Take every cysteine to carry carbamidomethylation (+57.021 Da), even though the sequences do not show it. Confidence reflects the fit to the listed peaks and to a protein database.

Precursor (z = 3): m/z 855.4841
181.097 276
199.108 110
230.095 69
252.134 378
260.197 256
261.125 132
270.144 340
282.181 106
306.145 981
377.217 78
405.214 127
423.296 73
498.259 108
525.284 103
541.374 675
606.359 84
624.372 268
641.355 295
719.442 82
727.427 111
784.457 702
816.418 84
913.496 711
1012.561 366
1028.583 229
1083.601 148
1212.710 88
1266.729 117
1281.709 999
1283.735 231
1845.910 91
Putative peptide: SAFVGSGPLLVLAAPTAVEGGEPAILK (prob. 99%)
Chemical formula: C118H194N28O35
Calculated mass: 2563.4261 Da
Matched intensity: 89%
Backbone bonds with an ion: 13 of 26
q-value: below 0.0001
Organism: Caulobacter vibrioides
Precursor neutral mass: 2563.430 Da
Order taken from the database: S1-F3, G5-L9, L10-V11, L12-A13, P15-T16, G21-E22, P23-I25, L26-K27
Explained peaks:
181.097 276 internal-PT-H2O
199.108 110 internal-PT
230.095 69 none
252.134 378 internal-APT-H2O
260.197 256 y_2
261.125 132 none
270.144 340 internal-APT
282.181 106 internal-PAI
306.145 981 b_3
377.217 78 a_4
405.214 127 b_4
423.296 73 internal-PLLV
498.259 108 internal-PTAVE
525.284 103 none
541.374 675 y_5
606.359 84 none
624.372 268 none
641.355 295 y_13^2+
719.442 82 none
727.427 111 y_7
784.457 702 y_8
816.418 84 b_9
913.496 711 y_9
1012.561 366 y_10
1028.583 229 b_11
1083.601 148 y_11
1212.710 88 b_13
1266.729 117 none
1281.709 999 y_13
1283.735 231 b_14
1845.910 91 none

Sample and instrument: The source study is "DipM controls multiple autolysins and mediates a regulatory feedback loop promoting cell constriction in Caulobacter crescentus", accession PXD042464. The sample was sourced from Caulobacter vibrioides. Digestion protease: trypsin. Mass spectrometer Q Exactive Plus, fragmentation HCD.